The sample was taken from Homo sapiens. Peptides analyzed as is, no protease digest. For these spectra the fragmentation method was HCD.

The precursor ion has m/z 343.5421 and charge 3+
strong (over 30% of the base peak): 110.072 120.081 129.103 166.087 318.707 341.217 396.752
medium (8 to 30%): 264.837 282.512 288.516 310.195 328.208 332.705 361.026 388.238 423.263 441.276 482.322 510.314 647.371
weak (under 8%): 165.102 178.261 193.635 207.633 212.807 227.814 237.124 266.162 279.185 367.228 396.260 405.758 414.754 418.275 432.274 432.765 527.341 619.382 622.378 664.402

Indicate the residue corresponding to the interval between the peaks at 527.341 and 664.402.
Taking the difference yields 137.061, in agreement with histidine (H), residue mass 137.059.

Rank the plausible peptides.
RRTLHKAF - 0.99

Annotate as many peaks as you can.
y1 (166.09), y2 (237.12), b3^2+ (207.63), b4 (527.34), b5 (664.40), b5^2+ (332.71), b6^2+ (396.75), b7^2+ (432.27), b4-17 (510.31), b5-17 (647.37), b6-17^2+ (388.24), b7-18^2+ (423.26), HK internal (266.16), Imm-H (110.07), Imm-F (120.08)

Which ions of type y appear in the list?
y1 and y2.

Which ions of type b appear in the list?
b3, b4, b5, b6 and b7.

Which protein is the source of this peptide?
Lupus La protein (SSB, P05455), residues 143 to 150.